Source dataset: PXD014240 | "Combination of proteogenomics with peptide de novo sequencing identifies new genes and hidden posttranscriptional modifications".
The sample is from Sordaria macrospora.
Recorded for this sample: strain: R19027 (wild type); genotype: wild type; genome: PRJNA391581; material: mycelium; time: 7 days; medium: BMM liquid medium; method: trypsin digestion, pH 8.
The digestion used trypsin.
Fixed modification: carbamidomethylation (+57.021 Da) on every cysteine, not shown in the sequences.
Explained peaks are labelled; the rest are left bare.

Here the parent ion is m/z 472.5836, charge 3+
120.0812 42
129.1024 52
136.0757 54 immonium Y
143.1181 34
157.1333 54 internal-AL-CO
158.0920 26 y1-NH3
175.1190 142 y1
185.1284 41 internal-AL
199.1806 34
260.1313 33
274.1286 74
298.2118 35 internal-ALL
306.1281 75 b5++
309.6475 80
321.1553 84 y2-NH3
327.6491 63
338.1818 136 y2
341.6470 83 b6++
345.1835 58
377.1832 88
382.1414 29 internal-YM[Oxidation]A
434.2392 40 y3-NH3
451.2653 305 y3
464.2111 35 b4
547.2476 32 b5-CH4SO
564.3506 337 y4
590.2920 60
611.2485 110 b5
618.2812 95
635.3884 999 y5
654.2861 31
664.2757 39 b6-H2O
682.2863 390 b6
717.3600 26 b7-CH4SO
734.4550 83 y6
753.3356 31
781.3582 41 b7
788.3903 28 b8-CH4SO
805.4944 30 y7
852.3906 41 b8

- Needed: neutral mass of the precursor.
  Computed: 1414.729 Da. Method: (m/z − 1.00728) × 3.

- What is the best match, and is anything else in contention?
  N[Deamidated]GKYM[Oxidation]AVALLYR [secure]

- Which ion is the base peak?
  The peak at m/z 635.3884 is assigned to y5, which represents the last 5 residues (ALLYR), charge 1+.

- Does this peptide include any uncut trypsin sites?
  1; cleavage was missed after K3.